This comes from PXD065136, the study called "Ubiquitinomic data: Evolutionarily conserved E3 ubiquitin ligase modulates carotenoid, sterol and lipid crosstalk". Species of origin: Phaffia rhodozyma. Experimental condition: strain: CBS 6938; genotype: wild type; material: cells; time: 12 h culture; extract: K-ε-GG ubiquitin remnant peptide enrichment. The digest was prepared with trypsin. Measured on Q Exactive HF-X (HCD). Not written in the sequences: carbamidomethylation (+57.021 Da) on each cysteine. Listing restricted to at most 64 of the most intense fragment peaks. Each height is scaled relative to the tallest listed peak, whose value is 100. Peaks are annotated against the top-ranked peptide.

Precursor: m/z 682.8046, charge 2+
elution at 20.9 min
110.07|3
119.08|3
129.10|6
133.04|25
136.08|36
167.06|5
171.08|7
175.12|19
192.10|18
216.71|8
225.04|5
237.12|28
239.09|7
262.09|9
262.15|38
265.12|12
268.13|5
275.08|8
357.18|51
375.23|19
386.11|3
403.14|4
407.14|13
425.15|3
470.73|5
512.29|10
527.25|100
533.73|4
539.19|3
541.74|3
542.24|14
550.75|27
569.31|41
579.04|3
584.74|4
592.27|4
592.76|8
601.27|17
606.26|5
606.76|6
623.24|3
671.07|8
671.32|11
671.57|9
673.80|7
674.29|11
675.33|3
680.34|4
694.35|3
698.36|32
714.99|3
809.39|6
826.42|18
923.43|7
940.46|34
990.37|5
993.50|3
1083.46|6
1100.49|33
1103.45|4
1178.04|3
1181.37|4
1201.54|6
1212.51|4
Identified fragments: y1 +R = 175.12 | y2 +S = 262.15 | y3 +I = 375.23 | y4 +H = 512.29 | y5 +G = 569.31 | y6 +E = 698.36 | y7 +Q = 826.42 | y8 +N = 940.46 | y8(2+) = 470.73 | y9 +C = 1100.49 | y9(2+) = 550.75 | y10 +T = 1201.54 | y10(2+) = 601.27 | b2 +YT = 265.12 | b3 +C = 425.15 | b4 +N = 539.19 | b8 = 990.37 | b9 +I = 1103.45 | y6-H2O = 680.34 | y7-NH3 = 809.39 | y8-NH3 = 923.43 | y9-NH3 = 1083.46 | y9-H2O(2+) = 541.74 | y9-NH3(2+) = 542.24 | y10-H2O(2+) = 592.27 | y10-NH3(2+) = 592.76 | b3-H2O = 407.14 | a2 = 237.12 | p-H2O(2+) = 673.80 | p-NH3(2+) = 674.29 | int TC = 262.09 | int CN = 275.08 | int CNQ = 403.14 | imm H = 110.07 | imm C(cam) = 133.04 | imm Y = 136.08
Candidate: YTCNQEGHISR
Confidence: 99%
Explained intensity: 64%; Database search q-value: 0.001; Precursor neutral mass: 1363.595 Da; Termini: one end was not made by the enzyme; Order not shown by the fragments: none